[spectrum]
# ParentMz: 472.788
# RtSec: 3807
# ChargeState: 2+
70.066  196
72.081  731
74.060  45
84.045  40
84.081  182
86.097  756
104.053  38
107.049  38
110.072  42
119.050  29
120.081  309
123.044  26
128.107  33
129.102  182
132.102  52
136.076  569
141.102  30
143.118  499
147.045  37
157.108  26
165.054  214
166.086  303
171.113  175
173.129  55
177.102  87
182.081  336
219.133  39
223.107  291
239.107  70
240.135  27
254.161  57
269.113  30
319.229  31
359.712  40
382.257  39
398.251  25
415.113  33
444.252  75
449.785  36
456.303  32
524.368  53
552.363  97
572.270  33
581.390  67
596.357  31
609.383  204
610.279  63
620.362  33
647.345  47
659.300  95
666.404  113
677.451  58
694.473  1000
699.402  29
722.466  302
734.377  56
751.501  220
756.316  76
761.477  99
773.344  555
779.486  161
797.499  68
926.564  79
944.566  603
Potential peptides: {"RPKGLGLGF": 0.99}
Mods: none
Calculated mass: 943.5603 Da
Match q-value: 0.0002
Protein match: G patch domain-containing protein 2 (GPATCH2, Q9NW75)
Protein's organism: Homo sapiens
Precursor neutral mass: 943.561 Da
Marked peaks:
- 166.086: y1 +F
- 223.107: y2 +G
- 254.161: b2 +RP
- 382.257: b3 +K
- 552.363: b5 +GL
- 609.383: b6 +G
- 722.466: b7 +L
- 779.486: b8 +G
- 761.477: b8-18
- 524.368: a5
- 581.390: a6
- 694.473: a7
- 944.566: p
- 70.066: Imm-P
- 84.081: Imm-K-17
- 86.097: Imm-L/I
- 120.081: Imm-F

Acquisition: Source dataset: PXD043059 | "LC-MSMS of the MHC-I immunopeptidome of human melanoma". Sample: Homo sapiens. Sample details: extract: MHC class I immunoprecipitated peptides. Take into account that no protease digestion was applied to these peptides. The instrument in this experiment was orbitrap.